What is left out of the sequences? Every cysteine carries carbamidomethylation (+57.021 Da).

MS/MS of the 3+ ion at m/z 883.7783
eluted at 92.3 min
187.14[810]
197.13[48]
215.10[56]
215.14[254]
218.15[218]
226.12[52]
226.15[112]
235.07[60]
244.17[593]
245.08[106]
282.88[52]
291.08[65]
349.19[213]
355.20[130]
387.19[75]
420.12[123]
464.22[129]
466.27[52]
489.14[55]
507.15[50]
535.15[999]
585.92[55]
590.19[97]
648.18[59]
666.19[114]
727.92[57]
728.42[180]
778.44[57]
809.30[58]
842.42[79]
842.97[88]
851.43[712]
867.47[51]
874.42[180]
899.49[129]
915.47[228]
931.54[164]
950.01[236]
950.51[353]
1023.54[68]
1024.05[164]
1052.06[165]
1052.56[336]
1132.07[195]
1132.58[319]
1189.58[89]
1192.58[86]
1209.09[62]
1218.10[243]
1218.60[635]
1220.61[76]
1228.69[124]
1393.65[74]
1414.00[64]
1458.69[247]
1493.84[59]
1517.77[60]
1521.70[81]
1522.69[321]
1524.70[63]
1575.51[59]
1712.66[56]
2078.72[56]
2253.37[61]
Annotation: 931.54 (y9) | 466.27 (y9++) | 727.92 (y14++) | 778.44 (y15++ +T) | 899.49 (y17++ +NQ) | 950.01 (y18++ +T) | 1023.54 (y19++ +F) | 1052.06 (y20++ +G) | 1132.07 (y21++ +C) | 1189.58 (y22++ +D) | 1218.10 (y23++ +G) | 215.14 (b2 +TL) | 387.19 (b4 +GD) | 1209.09 (y23-H2O++) | 197.13 (b2-H2O) | 187.14 (a2) | 244.17 (a3) | 950.51 (y18++ isotope) | 1024.05 (y19++ isotope) | 1052.56 (y20++ isotope) | 1132.58 (y21++ isotope) | 1218.60 (y23++ isotope)
Peptide: TLGDCGFTNQTARPQAPATVGLAFR [90%]
Error: +0.1 ppm
Backbone bonds with an ion: 10 of 24
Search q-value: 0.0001
Protein match: Elongin-B (ELOB, A0A671YSA9)
Protein positions: 56-80
Neutral mass: 2648.313 Da

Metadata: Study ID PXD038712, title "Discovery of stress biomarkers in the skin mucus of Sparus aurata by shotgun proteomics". Sample species: Sparus aurata. Experimental condition: material: skin mucus; treatment: hypoxia. The digest was prepared with trypsin. Acquisition was done on Q Exactive.